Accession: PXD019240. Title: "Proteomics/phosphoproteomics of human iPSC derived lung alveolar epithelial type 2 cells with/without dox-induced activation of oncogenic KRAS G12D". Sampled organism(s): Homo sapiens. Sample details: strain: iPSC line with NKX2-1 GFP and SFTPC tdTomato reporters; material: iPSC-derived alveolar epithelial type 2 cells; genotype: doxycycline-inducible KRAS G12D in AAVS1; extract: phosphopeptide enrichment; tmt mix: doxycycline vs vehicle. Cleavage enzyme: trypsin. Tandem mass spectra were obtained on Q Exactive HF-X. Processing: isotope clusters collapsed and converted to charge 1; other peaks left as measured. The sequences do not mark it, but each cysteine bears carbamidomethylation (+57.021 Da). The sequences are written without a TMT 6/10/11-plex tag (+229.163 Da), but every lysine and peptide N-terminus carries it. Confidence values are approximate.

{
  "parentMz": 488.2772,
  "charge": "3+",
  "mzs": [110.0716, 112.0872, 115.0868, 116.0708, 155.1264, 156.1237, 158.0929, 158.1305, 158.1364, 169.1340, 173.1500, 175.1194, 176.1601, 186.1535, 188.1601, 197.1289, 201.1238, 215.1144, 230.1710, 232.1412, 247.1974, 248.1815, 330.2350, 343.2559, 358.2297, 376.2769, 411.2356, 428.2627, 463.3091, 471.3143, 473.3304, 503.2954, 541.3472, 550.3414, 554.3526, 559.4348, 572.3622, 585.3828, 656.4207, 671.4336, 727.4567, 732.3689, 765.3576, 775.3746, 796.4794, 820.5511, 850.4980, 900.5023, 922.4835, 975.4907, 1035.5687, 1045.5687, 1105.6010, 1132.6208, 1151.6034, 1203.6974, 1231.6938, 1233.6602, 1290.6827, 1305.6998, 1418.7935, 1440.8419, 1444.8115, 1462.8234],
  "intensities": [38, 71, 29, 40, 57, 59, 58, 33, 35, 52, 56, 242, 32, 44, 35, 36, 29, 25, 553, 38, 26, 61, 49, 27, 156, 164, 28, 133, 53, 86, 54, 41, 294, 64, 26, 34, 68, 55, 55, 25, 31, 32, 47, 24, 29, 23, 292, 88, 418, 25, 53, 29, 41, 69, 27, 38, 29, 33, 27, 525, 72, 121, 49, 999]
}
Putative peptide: TPLHMTALHGR
Reliability: 75%
Assignments: 110.07 is imm H | 112.09 is imm R-NH3 | 158.09 is y1-NH3 | 175.12 is y1 | 215.11 is y2-NH3 | 230.17 is intact tag | 232.14 is y2 | 428.26 is b2 | 541.35 is b3 | 922.48 is y8 | 1035.57 is y9 | 1132.62 is y10 | 1203.70 is a9 | 1231.69 is b9 | 1462.82 is parent